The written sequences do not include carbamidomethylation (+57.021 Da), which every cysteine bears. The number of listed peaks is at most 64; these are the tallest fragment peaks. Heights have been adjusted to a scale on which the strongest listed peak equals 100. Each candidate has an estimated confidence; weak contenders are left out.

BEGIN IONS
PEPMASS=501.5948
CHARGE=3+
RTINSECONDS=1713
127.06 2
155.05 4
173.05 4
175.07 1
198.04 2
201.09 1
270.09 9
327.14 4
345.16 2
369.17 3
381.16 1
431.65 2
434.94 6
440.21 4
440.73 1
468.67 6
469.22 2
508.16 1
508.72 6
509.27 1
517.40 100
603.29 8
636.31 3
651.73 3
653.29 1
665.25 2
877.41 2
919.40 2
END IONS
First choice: LSPGDPGPEGARPPR
Estimated confidence: very high, 99%
Modifications: none
Elemental formula: C64H103N21O21
Theoretical neutral mass: 1501.7637 Da
Precursor mass error: -0.8 ppm
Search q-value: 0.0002
Precursor neutral mass: 1501.763 Da
Stretches of unproven order: L1-S2, G4-D5, P8-R12
Explained peaks: 173.05 is a2; 201.09 is b2; 270.09 is a3; 369.17 is y3; 434.94 is y13 3+; 440.21 is y8 2+; 468.67 is y9 2+; 517.40 is y10 2+; 603.29 is y12 2+; 636.31 is y6-NH3; 651.73 is y13 2+; 665.25 is b14 2+

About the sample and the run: Proteins were digested with trypsin. How were the ions fragmented? By HCD. Low-resolution MS/MS; allow 0.5 m/z on fragment masses.